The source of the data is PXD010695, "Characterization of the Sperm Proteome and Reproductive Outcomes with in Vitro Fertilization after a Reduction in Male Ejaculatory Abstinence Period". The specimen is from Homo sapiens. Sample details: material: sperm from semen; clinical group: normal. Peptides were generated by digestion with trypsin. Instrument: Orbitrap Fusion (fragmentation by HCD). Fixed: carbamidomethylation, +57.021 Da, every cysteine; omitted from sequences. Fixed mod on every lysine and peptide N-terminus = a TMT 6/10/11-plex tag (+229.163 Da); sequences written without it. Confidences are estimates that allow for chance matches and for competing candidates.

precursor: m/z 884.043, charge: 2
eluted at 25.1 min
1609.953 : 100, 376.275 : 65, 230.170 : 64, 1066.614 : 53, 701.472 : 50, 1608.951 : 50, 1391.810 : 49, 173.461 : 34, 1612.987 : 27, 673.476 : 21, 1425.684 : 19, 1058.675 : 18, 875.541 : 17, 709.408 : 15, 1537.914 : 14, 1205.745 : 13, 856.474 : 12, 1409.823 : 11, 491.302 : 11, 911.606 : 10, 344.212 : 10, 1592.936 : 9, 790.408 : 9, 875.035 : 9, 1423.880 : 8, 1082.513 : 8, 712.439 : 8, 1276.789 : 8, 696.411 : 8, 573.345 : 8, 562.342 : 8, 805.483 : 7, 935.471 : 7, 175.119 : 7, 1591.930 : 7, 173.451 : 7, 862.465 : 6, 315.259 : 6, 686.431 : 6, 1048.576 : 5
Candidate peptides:
#1 NKPLFFADK - high
Backbone bonds with an ion: 7 of 8
Protein match: Annexin A6 (ANXA6, P08133)
Protein positions: 599-607
Observed mass: 1766.071 Da
Residues whose order the peaks leave open: P3-L4
Fragment annotation: 376.275 y1, 491.302 y2, 562.342 y3, 709.408 y4, 856.474 y5, 1066.614 y7, 1423.880 y8, 712.439 y8^2, 344.212 b1, 701.472 b2, 911.606 b4, 1058.675 b5, 1205.745 b6, 1276.789 b7, 1391.810 b8, 696.411 b8^2, 673.476 a2, 875.035 prec-H2O^2, 230.170 cleaved tag, 875.541 prec-H2O^2 13C
Apparently also in the isolation window: ITEIYEGTSEIQR [z=2] - 175.119 y1, 573.345 b3, 686.431 b4, 790.408 y7, 1082.513 y9, 1425.684 y12